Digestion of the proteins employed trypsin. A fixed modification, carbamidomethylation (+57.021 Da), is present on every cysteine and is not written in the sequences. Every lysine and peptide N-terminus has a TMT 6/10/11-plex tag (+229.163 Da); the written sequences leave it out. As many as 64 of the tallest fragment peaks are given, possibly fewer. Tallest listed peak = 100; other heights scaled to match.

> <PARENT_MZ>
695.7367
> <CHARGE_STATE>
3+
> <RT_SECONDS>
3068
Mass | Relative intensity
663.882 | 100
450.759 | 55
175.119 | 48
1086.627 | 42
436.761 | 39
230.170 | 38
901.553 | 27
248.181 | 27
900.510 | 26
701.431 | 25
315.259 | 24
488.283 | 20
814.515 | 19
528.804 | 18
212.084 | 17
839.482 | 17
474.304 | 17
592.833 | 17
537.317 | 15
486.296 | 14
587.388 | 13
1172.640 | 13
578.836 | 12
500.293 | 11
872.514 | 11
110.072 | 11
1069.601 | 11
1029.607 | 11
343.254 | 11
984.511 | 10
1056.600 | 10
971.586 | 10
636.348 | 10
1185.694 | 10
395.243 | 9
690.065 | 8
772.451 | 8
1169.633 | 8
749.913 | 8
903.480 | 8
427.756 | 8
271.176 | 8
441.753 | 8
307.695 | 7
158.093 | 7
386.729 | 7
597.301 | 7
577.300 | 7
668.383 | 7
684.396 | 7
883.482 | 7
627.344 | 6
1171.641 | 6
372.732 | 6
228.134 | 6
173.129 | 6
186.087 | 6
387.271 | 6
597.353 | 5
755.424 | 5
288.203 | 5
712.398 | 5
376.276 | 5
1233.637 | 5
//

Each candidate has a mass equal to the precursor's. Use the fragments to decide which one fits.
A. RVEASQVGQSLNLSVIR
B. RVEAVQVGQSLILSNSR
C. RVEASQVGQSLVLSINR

A = RVEASQVGQSLNLSVIR. Per candidate, the matched b and y ions number 22 for A, 2 for B and 17 for C.

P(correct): 99%
Fragment ions: 175.12 -> y1, 288.20 -> y2, 387.27 -> y3, 474.30 -> y4, 587.39 -> y5, 701.43 -> y6, 814.52 -> y7, 901.55 -> y8, 1029.61 -> y9, 1086.63 -> y10, 1185.69 -> y11, 307.70 -> b3++, 772.45 -> b5, 386.73 -> b5++, 900.51 -> b6, 450.76 -> b6++, 500.29 -> b7++, 1056.60 -> b8, 528.80 -> b8++, 592.83 -> b9++, 636.35 -> b10++, 749.91 -> b12++, 158.09 -> y1-NH3, 271.18 -> y2-NH3, 1069.60 -> y10-NH3, 597.35 -> b3-NH3, 755.42 -> b5-NH3, 883.48 -> b6-NH3, 441.75 -> b6-H2O++, 627.34 -> b10-H2O++, 872.51 -> a6, 690.07 -> p-NH3+++, 186.09 -> internal GQ, 228.13 -> internal QV, 230.17 -> tag ion